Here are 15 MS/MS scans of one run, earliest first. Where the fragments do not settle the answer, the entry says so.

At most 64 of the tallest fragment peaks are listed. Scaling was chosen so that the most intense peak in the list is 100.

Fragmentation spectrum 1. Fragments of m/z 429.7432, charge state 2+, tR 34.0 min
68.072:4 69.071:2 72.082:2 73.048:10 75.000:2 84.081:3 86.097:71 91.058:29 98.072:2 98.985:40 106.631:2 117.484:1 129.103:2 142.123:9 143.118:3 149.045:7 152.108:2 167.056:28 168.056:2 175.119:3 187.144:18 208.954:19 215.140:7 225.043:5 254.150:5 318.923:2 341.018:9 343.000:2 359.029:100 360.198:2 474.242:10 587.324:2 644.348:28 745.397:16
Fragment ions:
| m/z | ion |
|---|---|
| 175.119 | y1 |
| 360.198 | y3 |
| 474.242 | y4 |
| 587.324 | y5 |
| 644.348 | y6 |
| 745.397 | y7 |
| 215.140 | b2 |
| 254.150 | b3-H2O |
| 187.144 | a2 |
| 86.097 | imm(L/I) |
Candidate peptides:
  ITGLNANR: high, 99%

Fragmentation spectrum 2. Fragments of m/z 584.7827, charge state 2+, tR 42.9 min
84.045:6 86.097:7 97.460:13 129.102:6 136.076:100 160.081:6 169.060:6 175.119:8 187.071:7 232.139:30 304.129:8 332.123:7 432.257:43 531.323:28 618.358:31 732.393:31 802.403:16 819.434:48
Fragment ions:
| m/z | ion |
|---|---|
| 175.119 | y1 |
| 232.139 | y2 |
| 432.257 | y4 |
| 531.323 | y5 |
| 618.358 | y6 |
| 732.393 | y7 |
| 819.434 | y8 |
| 187.071 | b2 |
| 802.403 | y8-NH3 |
| 169.060 | b2-H2O |
| 332.123 | b3-H2O |
| 84.045 | imm(E-H2O) |
| 136.076 | imm(Y) |
Candidate peptides:
  EGYSNSVTVGR: high, 99%

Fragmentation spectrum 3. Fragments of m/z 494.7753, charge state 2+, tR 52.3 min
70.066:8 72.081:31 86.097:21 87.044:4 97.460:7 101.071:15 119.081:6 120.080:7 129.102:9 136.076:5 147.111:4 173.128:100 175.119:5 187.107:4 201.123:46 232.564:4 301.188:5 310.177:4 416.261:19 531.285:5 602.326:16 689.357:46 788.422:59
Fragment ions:
| m/z | ion |
|---|---|
| 175.119 | y1 |
| 416.261 | y4 |
| 531.285 | y5 |
| 602.326 | y6 |
| 689.357 | y7 |
| 788.422 | y8 |
| 201.123 | b2 |
| 173.128 | a2 |
| 187.107 | int(VS) |
| 72.081 | imm(V) |
| 86.097 | imm(L/I) |
Candidate peptides:
  TVVSADLAGR: high, 99%

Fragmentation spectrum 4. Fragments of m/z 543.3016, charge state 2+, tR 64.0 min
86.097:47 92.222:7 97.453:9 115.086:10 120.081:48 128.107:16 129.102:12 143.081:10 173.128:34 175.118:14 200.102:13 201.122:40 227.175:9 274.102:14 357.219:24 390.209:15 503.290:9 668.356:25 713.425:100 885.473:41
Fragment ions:
| m/z | ion |
|---|---|
| 175.118 | y1 |
| 390.209 | y4 |
| 503.290 | y5 |
| 713.425 | y7 |
| 357.219 | y7++ |
| 885.473 | y9 |
| 201.122 | b2 |
| 173.128 | a2 |
| 227.175 | int(LL) |
| 274.102 | int(TGD) |
| 86.097 | imm(L/I) |
Candidate peptides:
  VTGDPLLSGAR: high, 99%

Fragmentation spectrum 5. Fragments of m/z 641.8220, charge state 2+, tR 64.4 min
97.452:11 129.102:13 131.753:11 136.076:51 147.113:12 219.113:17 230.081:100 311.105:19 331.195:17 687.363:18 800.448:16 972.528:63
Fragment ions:
| m/z | ion |
|---|---|
| 147.113 | y1 |
| 331.195 | y3 |
| 687.363 | y6 |
| 800.448 | y7 |
| 972.528 | y9 |
| 311.105 | b2 |
| 129.102 | y1-H2O |
| 136.076 | imm(Y) |
Candidate peptides:
  YM(ox)ATILQDSPK: high, 99%

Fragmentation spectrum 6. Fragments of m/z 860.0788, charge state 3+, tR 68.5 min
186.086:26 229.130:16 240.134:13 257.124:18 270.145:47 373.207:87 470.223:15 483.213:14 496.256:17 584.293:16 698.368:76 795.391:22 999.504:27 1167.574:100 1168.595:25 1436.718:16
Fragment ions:
| m/z | ion |
|---|---|
| 373.207 | y3 |
| 698.368 | y6 |
| 999.504 | y9 |
| 1167.574 | y11 |
| 584.293 | y11++ |
| 1436.718 | y14 |
| 186.086 | b3 |
| 257.124 | b4 |
| 496.256 | b7 |
| 470.223 | y4-H2O |
| 229.130 | a4 |
| 240.134 | int(AAP) |
| 270.145 | int(TPA) |
Candidate peptides:
  GGAAPAAAGDASGSTPATPAATEPLDPEK: fairly high, 90%

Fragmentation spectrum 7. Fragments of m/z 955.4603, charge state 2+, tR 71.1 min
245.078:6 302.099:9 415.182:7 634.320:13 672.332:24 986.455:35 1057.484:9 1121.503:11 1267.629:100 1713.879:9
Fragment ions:
| m/z | ion |
|---|---|
| 672.332 | y6 |
| 986.455 | y10 |
| 1057.484 | y11 |
| 1267.629 | y13 |
| 634.320 | y13++ |
| 245.078 | int(DE) |
| 302.099 | int(DEG) |
| 415.182 | int(DEGL) |
Candidate peptides:
  VDEGLEPLAGAADGETHTK: low, 60%

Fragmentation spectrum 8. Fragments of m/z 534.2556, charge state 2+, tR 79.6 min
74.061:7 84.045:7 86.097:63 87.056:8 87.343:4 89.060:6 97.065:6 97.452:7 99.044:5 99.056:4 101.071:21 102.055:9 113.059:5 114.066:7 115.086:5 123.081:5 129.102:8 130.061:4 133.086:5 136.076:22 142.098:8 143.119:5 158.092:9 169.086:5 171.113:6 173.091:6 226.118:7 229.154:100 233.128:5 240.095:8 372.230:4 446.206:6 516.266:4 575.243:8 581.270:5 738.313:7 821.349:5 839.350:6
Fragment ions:
| m/z | ion |
|---|---|
| 229.154 | y2 |
| 446.206 | b4 |
| 738.313 | b6 |
| 839.350 | b7 |
| 821.349 | b7-H2O |
| 233.128 | a2 |
| 226.118 | int(PQ) |
| 575.243 | int(PQGYE) |
| 74.061 | imm(T) |
| 84.045 | imm(E-H2O) |
| 86.097 | imm(L/I) |
| 101.071 | imm(Q) |
| 102.055 | imm(E) |
| 136.076 | imm(Y) |
Candidate peptides:
  YPQGYETPL: fairly high, 90%

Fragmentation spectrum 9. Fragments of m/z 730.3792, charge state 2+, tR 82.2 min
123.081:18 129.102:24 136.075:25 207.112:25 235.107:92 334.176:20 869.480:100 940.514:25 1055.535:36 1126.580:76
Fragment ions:
| m/z | ion |
|---|---|
| 869.480 | y8 |
| 940.514 | y9 |
| 1055.535 | y10 |
| 1126.580 | y11 |
| 235.107 | b2 |
| 334.176 | b3 |
| 207.112 | a2 |
| 136.075 | imm(Y) |
Candidate peptides:
  AYVADAPANVLEAR: fairly high, 90%

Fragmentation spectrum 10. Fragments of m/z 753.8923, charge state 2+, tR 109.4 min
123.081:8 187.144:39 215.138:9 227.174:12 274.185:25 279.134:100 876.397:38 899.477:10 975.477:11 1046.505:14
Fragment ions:
| m/z | ion |
|---|---|
| 274.185 | y2 |
| 876.397 | y8 |
| 975.477 | y9 |
| 1046.505 | y10 |
| 227.174 | b2 |
Candidate peptides:
  LLSFAVSDVADDVR: fairly high, 90%

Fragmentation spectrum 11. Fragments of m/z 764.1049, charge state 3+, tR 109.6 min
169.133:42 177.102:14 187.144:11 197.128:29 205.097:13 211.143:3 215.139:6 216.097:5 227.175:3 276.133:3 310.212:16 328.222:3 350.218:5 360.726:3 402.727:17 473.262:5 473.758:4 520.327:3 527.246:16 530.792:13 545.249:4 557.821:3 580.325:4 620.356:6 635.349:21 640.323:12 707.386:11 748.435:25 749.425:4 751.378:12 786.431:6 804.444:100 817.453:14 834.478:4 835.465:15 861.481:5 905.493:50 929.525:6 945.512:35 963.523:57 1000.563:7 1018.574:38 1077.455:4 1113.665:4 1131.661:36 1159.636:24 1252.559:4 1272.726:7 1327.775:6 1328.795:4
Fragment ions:
| m/z | ion |
|---|---|
| 620.356 | y6 |
| 707.386 | y7 |
| 804.444 | y8 |
| 402.727 | y8++ |
| 905.493 | y9 |
| 1018.574 | y10 |
| 1131.661 | y11 |
| 1327.775 | y13 |
| 350.218 | b3 |
| 520.327 | b5 |
| 635.349 | b6 |
| 748.435 | b7 |
| 835.465 | b8 |
| 963.523 | b9 |
| 530.792 | b10++ |
| 1159.636 | b11 |
| 580.325 | b11++ |
| 1272.726 | b12 |
| 786.431 | y8-H2O |
| 1000.563 | y10-H2O |
| 557.821 | y11-NH3++ |
| 817.453 | b8-H2O |
| 945.512 | b9-H2O |
| 473.262 | b9-H2O++ |
| 169.133 | int(PV-CO) |
| 187.144 | int(LT-CO) |
| 197.128 | int(PV) |
| 215.139 | int(LT) |
| 216.097 | int(SQ) |
| 227.175 | int(LL) |
| 310.212 | int(PVL) |
| 328.222 | int(LLT) |
Candidate peptides:
  IVHGLDLSQPVLLTPSSTATIK: high, 99%

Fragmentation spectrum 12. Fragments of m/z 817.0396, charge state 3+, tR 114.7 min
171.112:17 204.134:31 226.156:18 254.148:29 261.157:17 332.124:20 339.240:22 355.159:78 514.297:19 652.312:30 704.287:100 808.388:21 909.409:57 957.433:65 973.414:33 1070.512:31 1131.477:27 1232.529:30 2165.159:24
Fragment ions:
| m/z | ion |
|---|---|
| 204.134 | y2 |
| 973.414 | y8 |
| 1131.477 | y10 |
| 1232.529 | y11 |
| 704.287 | b6 |
| 957.433 | b9 |
| 1070.512 | b10 |
| 652.312 | y6-CH4SO |
| 909.409 | y8-CH4SO |
| 332.124 | b3-H2O |
| 254.148 | int(PGV) |
| 355.159 | int(PEQ) |
Candidate peptides:
  FSDPEQPGVIFTSAEQFM(ox)M(ox)AGK: fairly high, 90%

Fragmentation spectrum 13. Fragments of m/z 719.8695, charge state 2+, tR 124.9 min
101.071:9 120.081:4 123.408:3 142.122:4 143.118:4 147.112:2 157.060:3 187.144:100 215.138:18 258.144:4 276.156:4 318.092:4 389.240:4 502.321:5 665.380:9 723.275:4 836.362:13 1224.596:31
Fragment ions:
| m/z | ion |
|---|---|
| 147.112 | y1 |
| 276.156 | y2 |
| 389.240 | y3 |
| 502.321 | y4 |
| 665.380 | y5 |
| 1224.596 | y10 |
| 215.138 | b2 |
| 258.144 | y2-H2O |
| 187.144 | a2 |
| 318.092 | int(SDD) |
Candidate peptides:
  TISDDLEYLIEK: high, 99%

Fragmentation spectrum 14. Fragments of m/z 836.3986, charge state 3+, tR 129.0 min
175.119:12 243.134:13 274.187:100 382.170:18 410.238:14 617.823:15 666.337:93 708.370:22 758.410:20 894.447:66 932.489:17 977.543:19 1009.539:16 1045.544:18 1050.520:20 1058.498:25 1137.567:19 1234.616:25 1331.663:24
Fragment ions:
| m/z | ion |
|---|---|
| 175.119 | y1 |
| 274.187 | y2 |
| 708.370 | y6 |
| 894.447 | y7 |
| 1050.520 | y9 |
| 1137.567 | y10 |
| 1234.616 | y11 |
| 617.823 | y11++ |
| 1331.663 | y12 |
| 666.337 | y12++ |
| 243.134 | int(LE) |
Candidate peptides:
  GFLEASSGPDGSAPPSGVWTFADVR: fairly high, 90%

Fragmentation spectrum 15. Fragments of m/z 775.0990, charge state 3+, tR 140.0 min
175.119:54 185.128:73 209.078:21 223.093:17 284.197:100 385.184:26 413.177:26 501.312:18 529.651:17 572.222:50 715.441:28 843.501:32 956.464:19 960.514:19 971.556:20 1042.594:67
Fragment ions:
| m/z | ion |
|---|---|
| 175.119 | y1 |
| 501.312 | y4 |
| 715.441 | y6 |
| 843.501 | y7 |
| 971.556 | y8 |
| 1042.594 | y9 |
| 185.128 | b2 |
| 284.197 | b3 |
Candidate peptides:
  ALVIPTDEELSIAQQTLQVVR: fairly high, 90%

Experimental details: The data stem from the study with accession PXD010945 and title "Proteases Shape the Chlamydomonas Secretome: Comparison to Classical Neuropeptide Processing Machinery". organism=Chlamydomonas reinhardtii. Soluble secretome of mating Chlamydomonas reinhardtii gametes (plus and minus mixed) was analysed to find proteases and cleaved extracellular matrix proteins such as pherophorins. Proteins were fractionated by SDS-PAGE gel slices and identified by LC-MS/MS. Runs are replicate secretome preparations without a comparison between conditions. The sample: material: soluble secretome of mating gametes; extract: SDS-PAGE gel slice, tryptic digest. The protein sample was treated with trypsin for digestion. The spectra were recorded on Orbitrap Fusion.